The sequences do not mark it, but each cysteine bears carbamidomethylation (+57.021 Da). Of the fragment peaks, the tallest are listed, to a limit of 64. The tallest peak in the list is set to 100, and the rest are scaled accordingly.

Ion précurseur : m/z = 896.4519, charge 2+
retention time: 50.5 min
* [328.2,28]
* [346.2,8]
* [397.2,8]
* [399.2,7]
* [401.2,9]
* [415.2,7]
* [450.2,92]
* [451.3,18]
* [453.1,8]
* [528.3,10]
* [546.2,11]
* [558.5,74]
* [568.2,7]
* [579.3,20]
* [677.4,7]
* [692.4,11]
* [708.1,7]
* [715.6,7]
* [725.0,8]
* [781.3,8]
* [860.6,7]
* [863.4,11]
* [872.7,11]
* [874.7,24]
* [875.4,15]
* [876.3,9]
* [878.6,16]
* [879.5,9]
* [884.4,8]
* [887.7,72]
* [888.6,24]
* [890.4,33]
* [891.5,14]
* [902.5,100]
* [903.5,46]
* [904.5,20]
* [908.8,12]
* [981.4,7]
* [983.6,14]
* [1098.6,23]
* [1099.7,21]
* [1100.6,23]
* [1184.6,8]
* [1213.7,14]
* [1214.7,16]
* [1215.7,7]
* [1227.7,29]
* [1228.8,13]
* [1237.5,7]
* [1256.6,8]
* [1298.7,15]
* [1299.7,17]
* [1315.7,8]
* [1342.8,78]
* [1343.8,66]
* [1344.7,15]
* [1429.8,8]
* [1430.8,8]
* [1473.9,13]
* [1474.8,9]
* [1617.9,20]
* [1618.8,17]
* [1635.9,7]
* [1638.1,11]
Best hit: MTLMAEGRPIIEMGSR, firm, 99%
Modifications: none
Formula: C74H130N22O23S3
Monoisotopic mass: 1790.8841 Da
Precursor error: +2.9 ppm
Share of listed intensity explained: 69%
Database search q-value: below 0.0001
Measured neutral mass: 1790.889 Da
Explained peaks: 328.2 (b3-H2O) | 346.2 (b3) | 450.2 (y4) | 451.3 (y4+i) | 558.5 (y10^2) | 579.3 (y5) | 677.4 (b6) | 692.4 (y6) | 884.4 (y8-H2O) | 887.7 (prec-H2O^2) | 890.4 (b8) | 891.5 (b8+i) | 902.5 (y8) | 903.5 (y8+i) | 1098.6 (y10-NH3) | 1100.6 (b10) | 1213.7 (b11) | 1227.7 (y11-NH3) | 1228.8 (y11-NH3+i) | 1298.7 (y12-NH3) | 1315.7 (y12) | 1342.8 (b12) | 1343.8 (b12+i) | 1429.8 (y13-NH3) | 1430.8 (y13-NH3+i) | 1473.9 (b13) | 1474.8 (b13+i) | 1617.9 (b15) | 1618.8 (b15+i)

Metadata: The sample comes from Cutibacterium granulosum DSM 20700. Digestion enzyme: trypsin. The fragmentation method was CID, and the measurements were made on Orbitrap Fusion Lumos. Fragments were measured at unit resolution, so match them within 0.5 m/z.